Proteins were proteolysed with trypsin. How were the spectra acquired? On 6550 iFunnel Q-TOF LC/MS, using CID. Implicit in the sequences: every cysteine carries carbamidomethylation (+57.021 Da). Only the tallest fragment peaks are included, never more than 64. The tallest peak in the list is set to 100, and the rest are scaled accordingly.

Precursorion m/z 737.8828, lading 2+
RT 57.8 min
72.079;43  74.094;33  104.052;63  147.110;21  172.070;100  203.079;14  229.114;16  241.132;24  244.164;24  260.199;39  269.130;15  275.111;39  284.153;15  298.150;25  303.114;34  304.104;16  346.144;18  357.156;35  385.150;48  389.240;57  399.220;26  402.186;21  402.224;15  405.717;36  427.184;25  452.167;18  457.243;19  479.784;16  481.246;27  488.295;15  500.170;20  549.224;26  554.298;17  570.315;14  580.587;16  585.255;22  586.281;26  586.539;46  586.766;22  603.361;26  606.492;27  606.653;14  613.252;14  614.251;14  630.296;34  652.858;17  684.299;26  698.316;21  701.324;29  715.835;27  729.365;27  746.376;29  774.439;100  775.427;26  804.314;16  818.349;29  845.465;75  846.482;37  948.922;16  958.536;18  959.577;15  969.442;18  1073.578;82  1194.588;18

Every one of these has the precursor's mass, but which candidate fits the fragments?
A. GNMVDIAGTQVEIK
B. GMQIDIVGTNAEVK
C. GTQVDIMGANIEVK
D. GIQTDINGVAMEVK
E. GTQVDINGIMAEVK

Option A: GNMVDIAGTQVEIK.

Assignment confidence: 99%
Peak annotations:
774.439	y7
172.070	b2
1073.578	y10
845.465	y8
104.052	Imm-M
389.240	y3
385.150	b4-NH3
72.079	Imm-V
260.199	y2
303.114	b3
630.296	b6
701.324	b7
729.365	precursor-NH3++
684.299	b7-NH3
147.110	y1
402.186	b4
346.144	internal MVD
969.442	b10-H2O
479.784	y9++